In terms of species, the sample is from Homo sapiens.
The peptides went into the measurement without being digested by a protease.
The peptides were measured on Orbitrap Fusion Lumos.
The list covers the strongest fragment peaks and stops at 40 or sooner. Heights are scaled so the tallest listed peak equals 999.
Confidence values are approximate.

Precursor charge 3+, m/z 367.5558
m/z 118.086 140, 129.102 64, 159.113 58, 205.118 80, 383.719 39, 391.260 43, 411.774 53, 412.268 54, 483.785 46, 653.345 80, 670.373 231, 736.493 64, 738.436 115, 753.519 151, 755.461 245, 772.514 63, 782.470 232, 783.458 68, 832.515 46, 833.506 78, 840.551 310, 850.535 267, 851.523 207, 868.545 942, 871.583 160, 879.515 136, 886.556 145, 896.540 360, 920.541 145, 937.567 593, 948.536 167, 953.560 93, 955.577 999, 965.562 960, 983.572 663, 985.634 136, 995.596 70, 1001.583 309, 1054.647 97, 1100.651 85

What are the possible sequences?
DNKRRILSV
P(correct): 99%
Alternatives: nothing close

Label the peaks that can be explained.
* 955.577 = a8
* 965.562 = b8-H2O
* 868.545 = a7
* 983.572 = b8
* 896.540 = b7
* 755.461 = a6
* 670.373 = b5
* 871.583 = y7
* 118.086 = y1
* 879.515 = b7-NH3
* 985.634 = y8
* 1100.651 = precursor
* 205.118 = y2
* 653.345 = b5-NH3
* 783.458 = b6
* 383.719 = b6-NH3++

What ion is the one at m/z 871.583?
m/z 871.583 corresponds to y7, i.e. the last 7 residues (KRRILSV), charge 1+.

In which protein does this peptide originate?
DNA replication complex GINS protein PSF3 (GINS3, Q9BRX5), residues 78 to 86.

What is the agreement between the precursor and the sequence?
m/z (calc) = 367.5560; error = -0.6 ppm.